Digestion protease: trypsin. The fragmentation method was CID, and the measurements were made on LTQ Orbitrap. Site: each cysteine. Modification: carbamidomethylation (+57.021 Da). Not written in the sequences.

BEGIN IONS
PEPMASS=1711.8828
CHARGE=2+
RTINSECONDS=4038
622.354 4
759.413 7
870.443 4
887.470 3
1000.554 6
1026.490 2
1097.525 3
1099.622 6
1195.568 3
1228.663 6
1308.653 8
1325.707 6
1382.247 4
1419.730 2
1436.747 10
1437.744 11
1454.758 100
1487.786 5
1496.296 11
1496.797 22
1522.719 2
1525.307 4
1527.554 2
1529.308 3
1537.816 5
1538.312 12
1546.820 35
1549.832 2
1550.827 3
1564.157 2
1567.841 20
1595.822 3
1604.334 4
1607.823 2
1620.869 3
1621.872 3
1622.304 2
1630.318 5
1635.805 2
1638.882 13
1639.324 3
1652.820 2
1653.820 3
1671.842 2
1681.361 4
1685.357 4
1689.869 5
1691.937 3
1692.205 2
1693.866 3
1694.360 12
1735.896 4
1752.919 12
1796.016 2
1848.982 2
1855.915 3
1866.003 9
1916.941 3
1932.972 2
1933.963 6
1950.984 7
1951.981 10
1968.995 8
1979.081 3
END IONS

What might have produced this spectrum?
TNDTPMIGTLAGANSLLNALPEEVIQHTFNLK (prob. 99%)

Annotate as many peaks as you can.
* 1454.76 = y12
* 1546.82 = y29(2+)
* 1496.80 = y28(2+) iso1
* 1567.84 = y13
* 1638.88 = y14
* 1538.31 = y29-NH3(2+)
* 1752.92 = y15
* 1496.30 = y28(2+)
* 1437.74 = y12-NH3
* 1951.98 = b20-NH3
* 1436.75 = y12-H2O
* 1866.00 = y16
* 1969.00 = b20
* 759.41 = y6
* 1950.98 = b20-H2O
* 1099.62 = y9
* 1325.71 = y25(2+)
* 1228.66 = y10
* 1000.55 = y8
* 1537.82 = y29-H2O(2+)
* 1487.79 = y28-NH3(2+)
* 1630.32 = b31-NH3(2+)
* 870.44 = y7-NH3
* 622.35 = y5
* 1604.33 = y30(2+)
* 1382.25 = y26(2+)
* 1735.90 = y15-NH3
* 887.47 = y7
* 1979.08 = y17
* 1653.82 = b17-NH3
* 1097.53 = b11-H2O
* 1621.87 = y14-H2O iso1
* 1595.82 = y30-NH3(2+)
* 1855.92 = b19
* 1550.83 = y13-NH3
* 1620.87 = y14-H2O
* 1026.49 = b10-H2O
* 1848.98 = y16-NH3
* 1549.83 = y13-H2O
* 1652.82 = b17-H2O

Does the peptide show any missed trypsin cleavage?
No.

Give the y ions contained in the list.
y5, y6, y7, y8, y9, y10, y12, y13, y14, y15, y16, y17, y25, y26, y28, y29 and y30.

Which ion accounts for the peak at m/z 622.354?
The signal at m/z 622.354 is annotated y5: the last 5 residues (TFNLK), charge 1+.